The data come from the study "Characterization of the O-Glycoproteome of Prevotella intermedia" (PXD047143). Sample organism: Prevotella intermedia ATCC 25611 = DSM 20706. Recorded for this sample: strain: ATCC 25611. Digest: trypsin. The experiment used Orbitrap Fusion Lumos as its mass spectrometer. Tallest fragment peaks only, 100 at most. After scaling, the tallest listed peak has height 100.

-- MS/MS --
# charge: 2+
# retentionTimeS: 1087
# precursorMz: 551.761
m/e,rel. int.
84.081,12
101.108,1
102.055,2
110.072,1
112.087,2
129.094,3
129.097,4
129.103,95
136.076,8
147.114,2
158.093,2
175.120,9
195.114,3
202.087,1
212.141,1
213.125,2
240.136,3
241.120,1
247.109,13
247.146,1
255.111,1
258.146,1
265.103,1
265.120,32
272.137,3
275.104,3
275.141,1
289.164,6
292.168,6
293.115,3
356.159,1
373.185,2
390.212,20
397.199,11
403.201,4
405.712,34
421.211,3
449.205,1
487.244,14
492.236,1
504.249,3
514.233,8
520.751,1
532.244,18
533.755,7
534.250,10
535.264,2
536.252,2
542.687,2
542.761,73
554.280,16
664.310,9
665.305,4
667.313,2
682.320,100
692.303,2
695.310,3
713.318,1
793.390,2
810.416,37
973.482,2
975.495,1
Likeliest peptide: EYKEYTNR
Assignment confidence: 0.99
Also possible: n/a
Modifications: none; Molecular formula: C48H71N13O17; Calculated monoisotopic mass: 1101.5091 Da; Share of listed intensity explained: 70%; Bonds covered: 6 of 7; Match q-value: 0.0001; Measured neutral mass: 1101.507 Da
Marked peaks:
ion	m/z
y5	682.320
p-H2O++	542.761
y6	810.416
y6++	405.712
a2	265.120
y3	390.212
b4-H2O	532.244
y7++	487.244
immonium K-NH3	84.081
y6-NH3++	397.199
y5-H2O	664.310
y1	175.120
immonium Y	136.076
int YK	292.168
y2	289.164
b3-H2O	403.201
b2-H2O	275.104
b5-H2O	695.310
b3	421.211
y2-NH3	272.137
int KE-H2O	240.136
b2	293.115
y4-NH3	536.252
y6-NH3	793.390
a1	102.055
y3-NH3	373.185
y4-H2O	535.264
immonium R-NH3	112.087
y1-NH3	158.093
y7	973.482
immonium K	101.108
int KE	258.146
b5	713.318